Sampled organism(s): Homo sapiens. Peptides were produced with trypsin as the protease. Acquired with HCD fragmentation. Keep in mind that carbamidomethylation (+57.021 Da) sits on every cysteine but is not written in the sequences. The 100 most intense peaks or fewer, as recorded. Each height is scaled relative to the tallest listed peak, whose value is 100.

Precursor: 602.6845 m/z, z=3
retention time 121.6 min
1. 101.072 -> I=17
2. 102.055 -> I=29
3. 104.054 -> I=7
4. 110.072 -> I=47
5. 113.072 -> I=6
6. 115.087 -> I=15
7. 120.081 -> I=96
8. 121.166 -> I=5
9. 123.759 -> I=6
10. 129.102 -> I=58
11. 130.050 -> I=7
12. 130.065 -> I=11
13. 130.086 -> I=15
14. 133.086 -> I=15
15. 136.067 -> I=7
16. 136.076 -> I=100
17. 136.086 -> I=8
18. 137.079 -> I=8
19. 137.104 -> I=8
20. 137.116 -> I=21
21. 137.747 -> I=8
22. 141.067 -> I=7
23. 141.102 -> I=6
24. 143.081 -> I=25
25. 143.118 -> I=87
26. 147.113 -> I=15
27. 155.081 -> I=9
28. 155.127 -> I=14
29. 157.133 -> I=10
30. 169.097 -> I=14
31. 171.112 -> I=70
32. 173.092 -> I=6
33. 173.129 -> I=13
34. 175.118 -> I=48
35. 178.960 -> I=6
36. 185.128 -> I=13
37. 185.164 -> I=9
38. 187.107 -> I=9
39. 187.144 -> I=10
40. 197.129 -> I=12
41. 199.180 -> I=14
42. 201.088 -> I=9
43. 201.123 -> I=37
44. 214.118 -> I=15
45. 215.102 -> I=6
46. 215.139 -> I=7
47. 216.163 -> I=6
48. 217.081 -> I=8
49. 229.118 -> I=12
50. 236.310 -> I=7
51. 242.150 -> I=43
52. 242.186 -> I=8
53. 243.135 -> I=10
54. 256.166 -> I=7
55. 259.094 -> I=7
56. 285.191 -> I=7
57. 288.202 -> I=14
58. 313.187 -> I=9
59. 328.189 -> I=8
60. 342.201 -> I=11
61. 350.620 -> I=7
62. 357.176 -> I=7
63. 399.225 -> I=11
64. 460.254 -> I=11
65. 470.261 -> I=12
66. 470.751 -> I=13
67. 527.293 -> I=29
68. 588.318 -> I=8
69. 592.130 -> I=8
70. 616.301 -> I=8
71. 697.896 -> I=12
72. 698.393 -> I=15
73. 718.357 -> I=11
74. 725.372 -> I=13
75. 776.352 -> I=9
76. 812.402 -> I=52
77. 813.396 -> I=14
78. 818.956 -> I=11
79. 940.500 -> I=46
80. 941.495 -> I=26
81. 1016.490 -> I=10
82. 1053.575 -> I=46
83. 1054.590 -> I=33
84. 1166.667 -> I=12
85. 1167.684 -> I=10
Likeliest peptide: VAAAVDLIIKSHQGLDR 0.99
Modified residues: none; Calculated monoisotopic mass: 1805.0159 Da; Precursor mass error: +8.7 ppm; Cleavages seen: 12 of 16; Species: Homo sapiens; Neutral mass: 1805.032 Da; Stretches of unproven order: V1-A2, D6-L7, G14-D16
Ion assignments: 175.12 is y1 | 460.25 is y4 | 588.32 is y5 | 725.37 is y6 | 812.40 is y7 | 940.50 is y8 | 470.75 is y8 2+ | 1053.58 is y9 | 527.29 is y9 2+ | 1166.67 is y10 | 697.90 is y12 2+ | 171.11 is b2 | 242.15 is b3 | 313.19 is b4 | 143.12 is a2 | 285.19 is a4 | 214.12 is internal-AAA | 328.19 is internal-VDL | 342.20 is internal-DLI | 357.18 is internal-AAVD | 399.23 is internal-AVDL | 101.07 is Q immonium | 110.07 is H immonium | 698.39 is y12 2+ isotope | 941.50 is y8 isotope